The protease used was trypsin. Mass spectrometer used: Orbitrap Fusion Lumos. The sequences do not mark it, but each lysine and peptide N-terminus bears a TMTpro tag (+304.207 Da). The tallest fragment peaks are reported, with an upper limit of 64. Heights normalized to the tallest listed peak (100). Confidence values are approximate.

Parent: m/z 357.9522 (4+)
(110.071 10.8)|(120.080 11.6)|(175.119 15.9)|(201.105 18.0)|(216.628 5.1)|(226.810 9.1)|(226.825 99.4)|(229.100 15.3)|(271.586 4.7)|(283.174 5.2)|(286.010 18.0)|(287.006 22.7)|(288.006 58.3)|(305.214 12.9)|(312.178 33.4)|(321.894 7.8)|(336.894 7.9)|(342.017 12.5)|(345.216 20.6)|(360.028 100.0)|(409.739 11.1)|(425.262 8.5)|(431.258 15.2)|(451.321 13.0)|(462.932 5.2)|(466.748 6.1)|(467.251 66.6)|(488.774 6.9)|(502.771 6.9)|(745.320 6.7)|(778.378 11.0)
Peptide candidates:
  RIDEDAIHR [very high]
Mods: only the fixed ones; Formula: C54[13C]7H102N18[15N]2O19; Calculated monoisotopic mass: 1427.7806 Da; Order not shown by the fragments: R1-D3
Peaks accounted for:
| m/z | ion |
|---|---|
| 175.119 | y1 |
| 312.178 | y2 |
| 425.262 | y3 |
| 345.216 | b3²⁺ |
| 409.739 | b4²⁺ |
| 467.251 | b5²⁺ |
| 502.771 | b6²⁺ |
| 110.071 | imm H |
| 305.214 | cleaved tag |